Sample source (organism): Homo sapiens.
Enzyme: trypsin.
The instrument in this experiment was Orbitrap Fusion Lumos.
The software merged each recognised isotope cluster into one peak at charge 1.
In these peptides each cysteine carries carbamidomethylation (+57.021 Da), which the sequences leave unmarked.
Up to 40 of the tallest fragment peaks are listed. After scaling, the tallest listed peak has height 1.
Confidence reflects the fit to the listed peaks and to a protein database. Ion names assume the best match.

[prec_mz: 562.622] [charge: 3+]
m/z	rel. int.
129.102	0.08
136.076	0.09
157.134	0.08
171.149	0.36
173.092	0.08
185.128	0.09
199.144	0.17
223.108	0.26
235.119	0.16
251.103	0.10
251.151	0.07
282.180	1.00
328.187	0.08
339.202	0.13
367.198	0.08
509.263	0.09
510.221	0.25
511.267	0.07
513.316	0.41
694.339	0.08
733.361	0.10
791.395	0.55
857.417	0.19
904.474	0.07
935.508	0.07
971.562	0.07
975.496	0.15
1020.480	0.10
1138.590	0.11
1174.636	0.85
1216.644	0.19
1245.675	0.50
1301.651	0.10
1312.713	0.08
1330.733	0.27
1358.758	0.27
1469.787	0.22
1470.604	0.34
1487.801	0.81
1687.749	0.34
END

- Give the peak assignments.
  y(2)+: 282.180
y(7)+: 791.395
internal PPEAD: 510.221
y(10)+: 1138.590
y(11)+: 1301.651
y(1)+: 185.128
immonium Y: 136.076
b(4)-H2O+: 367.198
y(6)+: 694.339
a(2)+: 173.092
internal LYPH: 511.267
y(8)+: 904.474

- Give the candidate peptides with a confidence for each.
  EAALYPHLPPEADPR[Label:13C(6)15N(4)] - very strong, 99%

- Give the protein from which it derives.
  Sequestosome-1 (SQSTM1, Q13501), residues 379 to 393.

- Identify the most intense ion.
  Ion: y(2)+. m/z: 282.180. Corresponds to the last 2 residues (PR), charge 1+.